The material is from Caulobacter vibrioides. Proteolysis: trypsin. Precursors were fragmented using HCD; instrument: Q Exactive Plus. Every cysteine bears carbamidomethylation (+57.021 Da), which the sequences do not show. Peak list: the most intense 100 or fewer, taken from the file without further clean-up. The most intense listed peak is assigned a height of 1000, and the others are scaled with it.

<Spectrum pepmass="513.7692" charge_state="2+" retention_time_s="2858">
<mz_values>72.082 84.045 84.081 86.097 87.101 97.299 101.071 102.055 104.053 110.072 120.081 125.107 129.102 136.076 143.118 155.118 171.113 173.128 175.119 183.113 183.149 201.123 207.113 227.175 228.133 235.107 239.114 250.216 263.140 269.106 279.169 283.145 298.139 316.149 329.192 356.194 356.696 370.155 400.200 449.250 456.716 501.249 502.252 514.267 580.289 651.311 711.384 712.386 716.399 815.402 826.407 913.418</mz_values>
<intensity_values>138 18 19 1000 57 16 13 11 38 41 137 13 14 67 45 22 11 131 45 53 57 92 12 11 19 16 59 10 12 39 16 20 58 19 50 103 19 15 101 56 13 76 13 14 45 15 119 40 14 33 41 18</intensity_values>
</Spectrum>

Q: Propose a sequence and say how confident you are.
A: LSDPITHML
Reliability: very strong
Other contenders: none

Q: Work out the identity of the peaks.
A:
86.097,Imm-L/I
87.101,Imm-L/I isotope
104.053,Imm-M
110.072,Imm-H
173.128,a2
183.113,b2-H2O
201.123,b2
239.114,internal TH
263.140,y2
269.106,internal HM
298.139,b3-H2O
316.149,b3
356.194,y6^2+
356.696,y6^2+ isotope
370.155,internal THM
400.200,y3
449.250,internal PITH
501.249,y4
502.252,y4 isotope
580.289,internal PITHM
711.384,y6
712.386,y6 isotope
826.407,y7

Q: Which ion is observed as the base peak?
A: The peak at m/z 86.097 belongs to Imm-L/I, i.e. the immonium ion of leucine or isoleucine.

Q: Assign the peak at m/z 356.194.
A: The peak at m/z 356.194 is the ion y6^2+, which here means the last 6 residues (PITHML), charge 2+.

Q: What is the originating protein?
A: Chemotaxis protein CheA (cheAI, A0A0H3C5E9), residues 468 to 476.

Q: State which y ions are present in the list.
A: y2, y3, y4, y6 and y7.